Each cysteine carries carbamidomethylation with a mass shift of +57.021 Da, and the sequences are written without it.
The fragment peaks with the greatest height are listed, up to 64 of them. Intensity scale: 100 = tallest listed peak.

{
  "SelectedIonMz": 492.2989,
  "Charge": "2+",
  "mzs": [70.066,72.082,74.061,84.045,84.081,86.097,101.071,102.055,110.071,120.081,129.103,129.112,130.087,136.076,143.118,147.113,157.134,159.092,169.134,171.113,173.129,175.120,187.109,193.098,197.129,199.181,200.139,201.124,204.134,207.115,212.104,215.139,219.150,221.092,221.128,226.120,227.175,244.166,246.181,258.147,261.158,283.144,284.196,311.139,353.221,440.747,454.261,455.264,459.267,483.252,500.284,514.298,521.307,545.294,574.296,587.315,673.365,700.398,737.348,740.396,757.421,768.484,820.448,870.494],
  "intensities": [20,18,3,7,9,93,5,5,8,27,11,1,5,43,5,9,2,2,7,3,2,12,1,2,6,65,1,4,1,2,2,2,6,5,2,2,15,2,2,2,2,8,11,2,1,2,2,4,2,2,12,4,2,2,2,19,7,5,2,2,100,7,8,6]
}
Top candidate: LIGLSPVER [almost certain]
Elemental formula: C44H78N12O13 | Mass error: +2.1 ppm | Matched intensity: 67% | Bonds covered: 6 of 8 | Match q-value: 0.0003 | From protein: arginine--tRNA ligase (SMACR_08028, A0A8S8ZRE2) | Protein positions: 718-726 | Stretches of unproven order: P6-E8
Fragment ions: y1 (175.120), y4 (500.284), y5 (587.315), y6 (700.398), y7 (757.421), y8 (870.494), b2 (227.175), b3 (284.196), y4-NH3 (483.252), y7-NH3 (740.396), a2 (199.181), internal IG-CO (143.118), internal PV-CO (169.134), internal IG (171.113), internal LS-CO (173.129), internal PV (197.129), internal LS (201.124), internal GLS (258.147), Imm-P (70.066), Imm-V (72.082), Imm-E-H2O (84.045), Imm-L/I (86.097), Imm-E (102.055), Imm-R (129.112)

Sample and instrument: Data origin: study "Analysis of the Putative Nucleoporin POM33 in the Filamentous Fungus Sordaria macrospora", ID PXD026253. The sample was prepared from Sordaria macrospora. The study asks which proteins interact with the putative nucleoporin POM33 in Sordaria macrospora, and whether it anchors the STRIPAK complex. TagRFP-T pulldowns from a POM33-TagRFP-T complemented deletion strain were compared with a free TagRFP-T control strain, with three biological replicates in two independent experiments, followed by label-free quantification. Sample details: material: mycelium; medium: biomalt maize medium (BMM), liquid; time: 3 days growth; extract: anti-TagRFP-T pulldown, in-gel tryptic digest. Protein digestion was performed with trypsin. Acquisition was done on Q Exactive HF. Fragment m/z values are singly charged equivalents where a charge could be assigned, and as recorded otherwise.